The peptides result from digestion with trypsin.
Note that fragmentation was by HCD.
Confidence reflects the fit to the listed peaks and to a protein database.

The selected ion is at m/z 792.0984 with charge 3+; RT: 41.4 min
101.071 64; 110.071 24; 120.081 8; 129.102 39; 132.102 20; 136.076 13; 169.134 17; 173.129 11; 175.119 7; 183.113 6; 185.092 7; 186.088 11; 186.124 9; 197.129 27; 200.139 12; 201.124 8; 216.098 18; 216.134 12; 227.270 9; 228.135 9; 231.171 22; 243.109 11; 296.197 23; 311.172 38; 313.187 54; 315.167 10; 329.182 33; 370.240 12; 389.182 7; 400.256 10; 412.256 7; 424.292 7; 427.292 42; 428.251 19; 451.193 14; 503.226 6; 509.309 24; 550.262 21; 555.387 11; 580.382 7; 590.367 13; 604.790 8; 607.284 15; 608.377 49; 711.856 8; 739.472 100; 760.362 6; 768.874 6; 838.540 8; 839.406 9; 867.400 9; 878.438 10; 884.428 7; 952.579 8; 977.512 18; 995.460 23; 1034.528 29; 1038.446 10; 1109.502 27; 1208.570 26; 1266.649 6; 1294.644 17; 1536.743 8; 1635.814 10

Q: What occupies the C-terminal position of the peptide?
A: Leucine or isoleucine, written L/I.

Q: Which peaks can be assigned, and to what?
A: y7 = 739.47 | Imm-Q = 101.07 | internal PSK = 313.19 | internal PSKPVV = 608.38 | y4 = 427.29 | b3-18 = 311.17 | b3 = 329.18 | b10 = 1034.53 | internal VP = 197.13 | Imm-H = 110.07 | internal PSKPV = 509.31 | internal PVV = 296.20 | y2 = 231.17 | internal PTHDV = 550.26 | y1 = 132.10 | b4 = 428.25 | internal SQ = 216.10 | b9 = 977.51 | internal VP-28 = 169.13 | b12 = 1294.64 | internal PTHDVG = 607.28 | internal PTHD = 451.19 | Imm-Y = 136.08 | internal SK = 216.13 | internal QV-28 = 200.14 | y7^2+ = 370.24 | internal QN = 243.11 | y5 = 555.39 | a2 = 173.13 | b8 = 878.44 | b15 = 1635.81 | a4 = 400.26 | internal SQV = 315.17 | internal QV = 228.14 | b14 = 1536.74 | b13^2+ = 711.86 | b2 = 201.12 | y9 = 952.58 | y8 = 838.54 | internal KPVV = 424.29 | internal PS = 185.09 | internal VPSK = 412.26 | internal PYQ = 389.18 | a12 = 1266.65 | b2-18 = 183.11 | b14^2+ = 768.87 | internal PYQN = 503.23 | b14-17^2+ = 760.36

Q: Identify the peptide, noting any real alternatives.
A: ISQVPTHDVGPYQNVPSKPVVI [confident, 99%]

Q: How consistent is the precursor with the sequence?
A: From the calculated m/z, 792.0970, an error of +1.7 ppm follows.